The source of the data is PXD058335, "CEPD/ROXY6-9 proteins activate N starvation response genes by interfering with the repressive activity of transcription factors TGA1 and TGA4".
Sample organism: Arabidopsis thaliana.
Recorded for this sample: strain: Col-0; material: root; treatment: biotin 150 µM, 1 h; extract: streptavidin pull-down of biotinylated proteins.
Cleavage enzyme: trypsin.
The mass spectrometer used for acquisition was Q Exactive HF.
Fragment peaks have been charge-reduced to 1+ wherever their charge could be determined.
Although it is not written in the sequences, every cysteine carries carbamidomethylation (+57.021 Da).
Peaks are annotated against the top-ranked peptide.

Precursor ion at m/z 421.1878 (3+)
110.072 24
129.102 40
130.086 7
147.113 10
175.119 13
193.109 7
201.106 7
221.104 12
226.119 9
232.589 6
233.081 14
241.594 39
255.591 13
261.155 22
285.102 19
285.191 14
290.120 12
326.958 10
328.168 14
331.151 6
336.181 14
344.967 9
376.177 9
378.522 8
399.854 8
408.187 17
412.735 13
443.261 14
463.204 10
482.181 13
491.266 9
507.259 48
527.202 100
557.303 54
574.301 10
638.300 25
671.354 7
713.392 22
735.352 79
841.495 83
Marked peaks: y1 (147.11); y2 (261.16); y3 (408.19); y4 (507.26); y5 (638.30); y6 (735.35); b2 (285.10); b4 (527.20); y1-H2O (129.10); y1-NH3 (130.09); y4-CH4SO (443.26); y5-CH4SO (574.30); y6-CH4SO (671.35); b2-CH4SO (221.10); b4-CH4SO (463.20); b4-NH3++ (255.59); precursor-CH4SO+++ (399.85); internal PMV (328.17); H immonium (110.07)
Proposed peptide: HM[Oxidation]QNPMVM[Oxidation]NK
Confidence: 98%
Precursor mass error: +0.2 ppm
Matched intensity: 56%
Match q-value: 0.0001
Measured neutral mass: 1260.542 Da